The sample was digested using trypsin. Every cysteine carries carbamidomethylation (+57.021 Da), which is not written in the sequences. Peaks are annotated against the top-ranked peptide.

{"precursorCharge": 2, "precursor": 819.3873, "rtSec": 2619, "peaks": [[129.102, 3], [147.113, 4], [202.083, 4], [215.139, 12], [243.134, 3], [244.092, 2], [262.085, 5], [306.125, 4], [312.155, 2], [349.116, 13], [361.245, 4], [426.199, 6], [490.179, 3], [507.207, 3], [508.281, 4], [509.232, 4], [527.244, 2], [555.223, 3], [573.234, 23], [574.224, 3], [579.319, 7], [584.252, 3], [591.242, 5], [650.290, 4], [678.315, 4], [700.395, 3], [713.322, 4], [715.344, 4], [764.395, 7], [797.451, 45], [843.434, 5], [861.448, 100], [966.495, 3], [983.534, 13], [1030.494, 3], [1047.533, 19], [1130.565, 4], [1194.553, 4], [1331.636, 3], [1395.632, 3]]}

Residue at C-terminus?
Lysine (K)

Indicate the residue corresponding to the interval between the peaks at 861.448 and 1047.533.
They sit 186.085 apart, and that matches tryptophan (W) (residue mass 186.079).

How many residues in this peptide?
The peptide is 14 residues long.

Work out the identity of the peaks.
{"y1+": 147.113, "y3+": 361.245, "y4+": 508.281, "y5+": 579.319, "y7+": 764.395, "y8+": 861.448, "y9+": 1047.533, "y10+": 1194.553, "y12+": 1395.632, "b2+": 243.134, "b5+": 591.242, "y1-H2O+": 129.102, "y7-CH4SO+": 700.395, "y8-CH4SO+": 797.451, "y8-H2O+": 843.434, "y9-CH4SO+": 983.534, "y9-NH3+": 1030.494, "y10-CH4SO+": 1130.565, "y12-CH4SO+": 1331.636, "b3-H2O+": 312.155, "b4-H2O+": 426.199, "b5-CH4SO+": 527.244, "b5-H2O+": 573.234, "b5-NH3+": 574.224, "b6-CH4SO+": 713.322, "a2+": 215.139, "internal SN": 202.083, "internal NM(+15.99)": 262.085, "internal SNM(+15.99)": 349.116}

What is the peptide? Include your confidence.
EISNM(+15.99)WPGQAM(+15.99)TLK
Posterior probability: 0.99

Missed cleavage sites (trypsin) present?
None present.

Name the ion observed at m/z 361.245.
The peak at m/z 361.245 is assigned to y3+, which represents the last 3 residues (TLK), charge 1+.

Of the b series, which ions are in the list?
b2 and b5.

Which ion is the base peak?
m/z: 861.448 | Ion: y8+ | Description: the last 8 residues (PGQAMTLK), charge 1+